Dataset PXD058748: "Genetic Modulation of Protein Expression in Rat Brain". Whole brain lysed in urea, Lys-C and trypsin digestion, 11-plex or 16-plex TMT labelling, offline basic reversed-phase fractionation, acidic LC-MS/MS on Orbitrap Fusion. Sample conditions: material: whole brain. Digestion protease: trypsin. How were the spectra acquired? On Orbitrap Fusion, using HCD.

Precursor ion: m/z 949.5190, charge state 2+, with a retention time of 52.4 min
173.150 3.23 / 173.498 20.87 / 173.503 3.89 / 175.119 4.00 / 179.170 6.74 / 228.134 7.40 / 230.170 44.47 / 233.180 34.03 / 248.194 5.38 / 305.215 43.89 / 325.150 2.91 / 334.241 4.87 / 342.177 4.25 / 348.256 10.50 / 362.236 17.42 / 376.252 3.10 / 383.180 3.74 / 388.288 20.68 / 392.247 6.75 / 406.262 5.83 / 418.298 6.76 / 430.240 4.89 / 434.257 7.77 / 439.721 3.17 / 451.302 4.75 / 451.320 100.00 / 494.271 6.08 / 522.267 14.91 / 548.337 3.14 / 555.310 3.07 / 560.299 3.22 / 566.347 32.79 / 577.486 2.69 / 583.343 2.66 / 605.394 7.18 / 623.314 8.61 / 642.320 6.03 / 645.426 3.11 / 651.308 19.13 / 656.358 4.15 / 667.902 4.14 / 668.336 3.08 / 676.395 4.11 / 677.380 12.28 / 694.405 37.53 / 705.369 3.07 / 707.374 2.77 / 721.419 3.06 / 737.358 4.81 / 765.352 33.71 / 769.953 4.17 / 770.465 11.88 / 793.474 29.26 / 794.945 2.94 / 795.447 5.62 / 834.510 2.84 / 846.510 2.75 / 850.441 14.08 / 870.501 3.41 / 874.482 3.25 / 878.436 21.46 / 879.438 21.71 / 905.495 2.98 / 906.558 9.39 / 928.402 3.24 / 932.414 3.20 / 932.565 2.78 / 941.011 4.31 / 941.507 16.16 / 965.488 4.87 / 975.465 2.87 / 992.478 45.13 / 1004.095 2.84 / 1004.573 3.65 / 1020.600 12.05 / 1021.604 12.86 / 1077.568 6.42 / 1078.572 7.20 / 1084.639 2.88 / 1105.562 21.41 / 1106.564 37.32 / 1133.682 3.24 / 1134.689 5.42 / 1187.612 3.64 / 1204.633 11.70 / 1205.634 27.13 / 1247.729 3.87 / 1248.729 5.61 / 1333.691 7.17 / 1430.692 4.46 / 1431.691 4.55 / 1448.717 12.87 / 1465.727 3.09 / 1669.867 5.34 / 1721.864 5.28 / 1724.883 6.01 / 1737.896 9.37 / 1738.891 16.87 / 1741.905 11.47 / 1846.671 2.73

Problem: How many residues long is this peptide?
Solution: 11 residues in total.

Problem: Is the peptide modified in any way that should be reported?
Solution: Reportable modification: yes; a TMTpro tag on the N-terminus, carbamidomethylation on C2 and a TMTpro tag on K11.

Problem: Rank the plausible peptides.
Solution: [+304.2071]-GC[+57.0215]ENLNLVQDK[+304.2071]
Conf.: almost certain
Runners-up: -

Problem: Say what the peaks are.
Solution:
- y1 +K[+304.2071], 451.320
- y2 +D, 566.347
- y3 +Q, 694.405
- y4 +V, 793.474
- y5 +L, 906.558
- y6 +N, 1020.600
- y7 +L, 1133.682
- y8 +N, 1247.729
- b1 +[+304.2071]-G, 362.236
- b2 +C[+57.0215], 522.267
- b3 +E, 651.308
- b4 +N, 765.352
- b5 +L, 878.436
- b6 +N, 992.478
- b7 +L, 1105.562
- b8 +V, 1204.633
- y2-18, 548.337
- y3-18, 676.395
- y3-17, 677.380
- b8-17, 1187.612
- b10-17, 1430.692
- a1, 334.241
- a2, 494.271
- a3, 623.314
- a4, 737.358
- a5, 850.441
- a7, 1077.568
- precursor-17^2, 941.011
- internal NL, 228.134
- internal NLN, 342.177
- whole tag, 305.215
- b5 13C, 879.438
- y6 13C, 1021.604
- a7 13C, 1078.572
- y8 13C, 1248.729
- b10-17 13C, 1431.691

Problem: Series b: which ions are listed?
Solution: b1, b2, b3, b4, b5, b6, b7 and b8.